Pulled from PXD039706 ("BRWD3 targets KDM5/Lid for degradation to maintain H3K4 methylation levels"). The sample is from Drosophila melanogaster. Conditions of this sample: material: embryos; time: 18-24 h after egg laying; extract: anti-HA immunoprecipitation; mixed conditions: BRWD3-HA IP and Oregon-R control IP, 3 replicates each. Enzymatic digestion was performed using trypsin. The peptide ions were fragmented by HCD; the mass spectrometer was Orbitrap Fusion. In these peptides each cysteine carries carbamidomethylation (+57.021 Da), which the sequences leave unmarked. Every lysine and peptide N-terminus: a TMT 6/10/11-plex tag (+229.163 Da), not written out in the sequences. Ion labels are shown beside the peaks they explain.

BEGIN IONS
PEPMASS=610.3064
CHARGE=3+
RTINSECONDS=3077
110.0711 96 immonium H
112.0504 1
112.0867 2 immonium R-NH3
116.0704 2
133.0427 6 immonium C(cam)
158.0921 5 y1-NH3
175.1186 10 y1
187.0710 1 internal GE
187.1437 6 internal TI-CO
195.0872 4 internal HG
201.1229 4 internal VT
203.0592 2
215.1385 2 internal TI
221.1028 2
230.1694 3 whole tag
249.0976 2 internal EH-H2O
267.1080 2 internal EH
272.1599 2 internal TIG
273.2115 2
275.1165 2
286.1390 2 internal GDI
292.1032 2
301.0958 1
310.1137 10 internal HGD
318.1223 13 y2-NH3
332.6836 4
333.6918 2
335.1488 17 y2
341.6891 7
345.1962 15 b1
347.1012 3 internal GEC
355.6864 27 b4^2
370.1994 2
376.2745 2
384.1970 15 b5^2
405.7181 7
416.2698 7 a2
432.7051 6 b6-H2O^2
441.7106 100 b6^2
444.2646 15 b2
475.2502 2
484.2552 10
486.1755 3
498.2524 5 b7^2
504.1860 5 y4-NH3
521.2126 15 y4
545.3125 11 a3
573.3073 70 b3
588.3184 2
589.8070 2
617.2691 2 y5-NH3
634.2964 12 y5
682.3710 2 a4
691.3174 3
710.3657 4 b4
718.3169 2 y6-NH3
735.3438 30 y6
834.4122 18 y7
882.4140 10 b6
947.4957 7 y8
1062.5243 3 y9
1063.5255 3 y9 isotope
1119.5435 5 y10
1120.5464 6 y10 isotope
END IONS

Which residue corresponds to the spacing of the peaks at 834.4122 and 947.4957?
The step is 113.0835; leucine or isoleucine (L/I) has residue mass 113.0841 and matches it.

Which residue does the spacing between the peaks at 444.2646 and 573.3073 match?
Here the gap is 129.0427, a match for glutamate (E) with its residue mass of 129.0426.

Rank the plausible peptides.
1. DVEHGDIVTIGECR: 0.99

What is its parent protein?
Small ribosomal subunit protein uS17 (RpS11, Q0E9B6), residues 116 to 129 (other genes whose proteins hold it: 1).